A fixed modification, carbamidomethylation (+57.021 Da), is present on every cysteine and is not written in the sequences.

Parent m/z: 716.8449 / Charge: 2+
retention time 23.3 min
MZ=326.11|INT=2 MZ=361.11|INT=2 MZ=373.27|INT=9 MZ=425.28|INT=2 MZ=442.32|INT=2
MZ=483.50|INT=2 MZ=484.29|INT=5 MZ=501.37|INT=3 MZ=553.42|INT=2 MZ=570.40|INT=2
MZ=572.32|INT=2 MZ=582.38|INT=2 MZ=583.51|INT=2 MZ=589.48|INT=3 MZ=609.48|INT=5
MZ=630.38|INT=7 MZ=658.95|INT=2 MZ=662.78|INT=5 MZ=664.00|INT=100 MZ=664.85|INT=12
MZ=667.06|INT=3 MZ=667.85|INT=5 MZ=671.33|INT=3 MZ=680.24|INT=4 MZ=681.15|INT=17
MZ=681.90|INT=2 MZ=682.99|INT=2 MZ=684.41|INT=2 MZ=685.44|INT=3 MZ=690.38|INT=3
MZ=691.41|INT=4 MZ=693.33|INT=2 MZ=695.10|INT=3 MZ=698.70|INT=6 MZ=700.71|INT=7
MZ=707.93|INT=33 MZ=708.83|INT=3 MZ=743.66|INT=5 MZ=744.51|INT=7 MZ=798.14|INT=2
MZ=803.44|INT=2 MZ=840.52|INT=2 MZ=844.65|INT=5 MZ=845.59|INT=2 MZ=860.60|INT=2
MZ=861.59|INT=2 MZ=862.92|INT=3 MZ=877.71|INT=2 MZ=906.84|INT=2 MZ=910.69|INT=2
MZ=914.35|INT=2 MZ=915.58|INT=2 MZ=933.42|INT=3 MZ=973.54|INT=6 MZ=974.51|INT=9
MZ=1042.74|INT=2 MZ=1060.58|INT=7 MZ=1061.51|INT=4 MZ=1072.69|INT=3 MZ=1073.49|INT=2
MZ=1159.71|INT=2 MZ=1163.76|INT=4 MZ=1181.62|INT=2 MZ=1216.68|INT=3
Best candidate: TDGSVETLEQPEK
Confidence: high
Mods: none | Theoretical neutral mass: 1431.6729 Da | Intensity explained: 27% | Bonds covered: 9 of 12 | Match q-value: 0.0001 | Source protein: Phosphoglucosamine mutase (glmM, A0AAC9QWW3) | Residues: 141-153 | Species: Eubacterium limosum | Order not shown by the fragments: T1-D2, P11-K13
Peaks accounted for: {"373.27": "y(3)+", "442.32": "b(5)-H2O+", "484.29": "y(4)-NH3+", "501.37": "y(4)+", "630.38": "y(5)+", "690.38": "b(7)+", "707.93": "precursor-H2O++", "803.44": "b(8)+", "844.65": "y(7)+", "845.59": "y(7)+ 13C", "973.54": "y(8)+", "1060.58": "b(10)+", "1061.51": "b(10)+ 13C", "1072.69": "y(9)+", "1073.49": "y(9)+ 13C", "1159.71": "y(10)+", "1216.68": "y(11)+"}

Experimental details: The sample derives from Eubacterium limosum. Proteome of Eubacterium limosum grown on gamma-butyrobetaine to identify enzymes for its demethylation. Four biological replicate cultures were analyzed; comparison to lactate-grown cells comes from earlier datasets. Recorded for this sample: strain: ATCC 8486; genome: CP019962.1; material: cells; treatment: gamma-butyrobetaine as growth substrate; dose: 50 mM; medium: defined anaerobic low salt medium. Digestion enzyme: trypsin. Acquisition was done on Orbitrap Fusion. Fragment masses are of low resolution, good to about 0.5 m/z.